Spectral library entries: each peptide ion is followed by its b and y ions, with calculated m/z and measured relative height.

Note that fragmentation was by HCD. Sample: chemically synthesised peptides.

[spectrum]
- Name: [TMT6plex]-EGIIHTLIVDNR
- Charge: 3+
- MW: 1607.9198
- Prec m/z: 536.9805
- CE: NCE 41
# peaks
(175.119 16) (y1)
(289.162 85) (y2)
(359.213 7) (b1)
(390.234 19) (b5++)
(404.189 6) (y3)
(416.234 37) (b2)
(440.758 14) (b6++)
(497.300 1) (b7++)
(503.257 12) (y4)
(529.318 100) (b3)
(616.341 22) (y5)
(642.402 76) (b4)
(729.425 21) (y6)
(779.461 2) (b5)
(830.473 21) (y7)
(967.532 3) (y8)

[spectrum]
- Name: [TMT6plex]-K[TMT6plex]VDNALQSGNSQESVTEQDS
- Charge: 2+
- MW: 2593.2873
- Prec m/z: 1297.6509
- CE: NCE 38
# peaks
(106.050 8) (y1)
(221.077 7) (y2)
(349.135 16) (y3)
(478.178 2) (y4)
(579.226 7) (y5)
(587.428 52) (b1)
(743.425 37) (b10++)
(786.941 35) (b11++)
(801.523 100) (b3)
(850.970 33) (b12++)
(959.008 24) (b14++)
(986.604 55) (b5)
(1008.542 3) (b15++)
(1099.688 52) (b6)
(1227.746 48) (b7)
(1314.778 10) (b8)
(1371.800 5) (b9)
(1485.843 12) (b10)
(1572.875 2) (b11)
(1829.976 2) (b13)

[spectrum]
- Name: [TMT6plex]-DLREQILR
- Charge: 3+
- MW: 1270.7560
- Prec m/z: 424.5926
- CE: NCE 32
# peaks
(175.119 16) (y1)
(288.203 7) (y2)
(307.695 5) (b3++)
(345.197 51) (b1)
(372.216 2) (b4++)
(401.287 6) (y3)
(407.748 3) (y6++)
(436.245 11) (b5++)
(458.281 6) (b2)
(464.290 100) (y7++)
(492.787 10) (b6++)
(529.346 6) (y4)
(549.329 8) (b7++)
(658.388 7) (y5)

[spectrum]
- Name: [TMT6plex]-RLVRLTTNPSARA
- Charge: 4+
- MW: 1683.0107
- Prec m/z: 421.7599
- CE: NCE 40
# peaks
(246.156 17) (y2)
(251.143 35) (y5++)
(252.180 8) (b4+++)
(289.875 5) (b5+++)
(317.193 29) (y3)
(323.557 4) (b6+++)
(377.766 18) (b4++)
(386.271 4) (b1)
(395.254 2) (b8+++)
(404.225 100) (y4)
(434.308 16) (b5++)
(484.832 10) (b6++)
(501.278 97) (y5)
(535.356 16) (b7++)
(592.377 19) (b8++)
(615.321 3) (y6)
(754.525 1) (b4)

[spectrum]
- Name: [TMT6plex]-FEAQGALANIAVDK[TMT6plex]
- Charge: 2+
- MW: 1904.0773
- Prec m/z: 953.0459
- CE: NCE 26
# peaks
(376.276 100) (y1)
(377.239 12) (b1)
(491.303 25) (y2)
(506.281 27) (b2)
(577.318 18) (b3)
(590.371 16) (y3)
(661.408 24) (y4)
(705.377 25) (b4)
(762.398 7) (b5)
(774.492 10) (y5)
(833.435 21) (b6)
(888.535 15) (y6)
(946.520 23) (b7)
(959.572 20) (y7)
(1017.557 15) (b8)
(1072.656 9) (y8)
(1131.600 7) (b9)
(1143.693 3) (y9)
(1200.715 11) (y10)
(1244.684 6) (b10)
(1315.721 3) (b11)
(1328.774 4) (y11)
(1414.789 4) (b12)
(1529.816 9) (b13)

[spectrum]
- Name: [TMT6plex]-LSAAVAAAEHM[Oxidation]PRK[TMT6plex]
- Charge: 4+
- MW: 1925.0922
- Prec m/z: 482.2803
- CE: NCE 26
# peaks
(305.180 4) (y5+++)
(315.218 2) (y3++)
(343.254 1) (b1)
(348.194 2) (y6+++)
(371.873 9) (y7+++)
(376.276 2) (y1)
(388.736 3) (y4++)
(395.552 26) (y8+++)
(419.231 51) (y9+++)
(430.286 2) (b2)
(452.254 15) (y10+++)
(457.266 27) (y5++)
(475.933 2) (y11+++)
(501.323 19) (b3)
(521.787 36) (y6++)
(557.305 74) (y7++)
(572.361 100) (b4)
(575.825 2) (b10++)
(592.824 91) (y8++)
(628.343 91) (y9++)
(671.429 47) (b5)
(677.877 6) (y10++)
(742.466 14) (b6)
(813.503 3) (b7)

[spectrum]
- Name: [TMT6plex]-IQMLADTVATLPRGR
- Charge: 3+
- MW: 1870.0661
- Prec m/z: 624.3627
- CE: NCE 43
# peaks
(175.119 23) (y1)
(232.140 19) (y2)
(243.151 16) (y4++)
(299.693 10) (y5++)
(343.254 43) (b1)
(350.217 11) (y6++)
(385.735 19) (y7++)
(388.242 2) (y3)
(435.269 10) (y8++)
(471.313 95) (b2)
(485.294 29) (y4)
(485.793 48) (y9++)
(578.825 4) (y11++)
(598.378 7) (y5)
(602.353 100) (b3)
(635.367 4) (y12++)
(699.426 14) (y6)
(700.888 4) (y13++)
(715.437 42) (b4)
(764.917 6) (y14++)
(770.463 22) (y7)
(786.474 18) (b5)
(848.984 3) (b14++)
(869.532 5) (y8)
(901.501 43) (b6)
(970.579 5) (y9)
(1002.549 12) (b7)
(1085.606 3) (y10)
(1101.618 2) (b8)
(1156.643 3) (y11)
(1172.655 1) (b9)
(1269.727 2) (y12)